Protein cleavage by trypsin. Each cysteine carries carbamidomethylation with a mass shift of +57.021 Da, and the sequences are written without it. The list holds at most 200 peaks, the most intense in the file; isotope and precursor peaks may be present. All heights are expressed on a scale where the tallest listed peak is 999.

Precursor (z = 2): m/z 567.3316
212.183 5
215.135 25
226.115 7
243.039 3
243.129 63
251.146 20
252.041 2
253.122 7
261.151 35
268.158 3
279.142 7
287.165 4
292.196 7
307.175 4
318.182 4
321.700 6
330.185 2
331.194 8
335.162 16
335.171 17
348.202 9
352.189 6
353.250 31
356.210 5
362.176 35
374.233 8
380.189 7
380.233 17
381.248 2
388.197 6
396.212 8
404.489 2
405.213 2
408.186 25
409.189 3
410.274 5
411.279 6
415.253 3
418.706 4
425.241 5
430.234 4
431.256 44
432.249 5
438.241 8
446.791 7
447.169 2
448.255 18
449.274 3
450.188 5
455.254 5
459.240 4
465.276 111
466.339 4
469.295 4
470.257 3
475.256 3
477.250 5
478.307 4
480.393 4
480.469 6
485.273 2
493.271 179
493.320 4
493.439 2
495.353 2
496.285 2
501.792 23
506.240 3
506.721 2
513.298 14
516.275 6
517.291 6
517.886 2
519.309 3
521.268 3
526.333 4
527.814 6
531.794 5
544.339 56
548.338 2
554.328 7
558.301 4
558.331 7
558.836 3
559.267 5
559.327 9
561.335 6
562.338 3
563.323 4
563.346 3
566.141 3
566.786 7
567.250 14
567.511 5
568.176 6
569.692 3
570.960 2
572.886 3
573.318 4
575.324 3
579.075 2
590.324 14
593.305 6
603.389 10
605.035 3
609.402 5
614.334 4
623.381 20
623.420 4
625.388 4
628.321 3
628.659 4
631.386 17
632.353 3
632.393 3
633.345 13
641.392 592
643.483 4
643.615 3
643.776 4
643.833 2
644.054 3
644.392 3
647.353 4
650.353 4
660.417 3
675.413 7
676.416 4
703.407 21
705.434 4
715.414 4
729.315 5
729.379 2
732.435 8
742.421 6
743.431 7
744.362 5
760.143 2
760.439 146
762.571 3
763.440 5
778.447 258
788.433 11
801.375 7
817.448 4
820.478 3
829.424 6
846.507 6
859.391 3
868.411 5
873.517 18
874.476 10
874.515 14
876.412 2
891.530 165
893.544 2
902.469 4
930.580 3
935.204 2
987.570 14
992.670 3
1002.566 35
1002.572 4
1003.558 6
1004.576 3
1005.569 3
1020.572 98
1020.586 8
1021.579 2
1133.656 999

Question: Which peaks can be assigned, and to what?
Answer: 261.15 y3 +GGK, 374.23 y4 +I, 431.26 y5 +G, 544.34 y6 +L, 641.39 y7 +P, 778.45 y8 +H, 891.53 y9 +I, 1020.57 y10 +E, 243.13 b2 +LE, 356.21 b3 +I, 493.27 b4 +H, 590.32 b5 +P, 703.41 b6 +L, 873.52 b8 +GI, 1002.57 y10-H2O, 475.26 b4-H2O, 742.42 b7-H2O, 485.27 b10-H2O++, 215.14 a2, 465.28 a4, 675.41 a6, 558.33 parent-H2O++, 1133.66 parent, 251.15 int. IH, 348.20 int. IHP, 362.18 int. EIH-H2O, 380.19 int. EIH, 381.25 int. PLGI, 558.84 parent-H2O++ isotope, 676.42 a6 isotope, 874.52 b8 isotope, 1021.58 y10 isotope

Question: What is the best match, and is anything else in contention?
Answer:
  LEIHPLGIGGK [99%]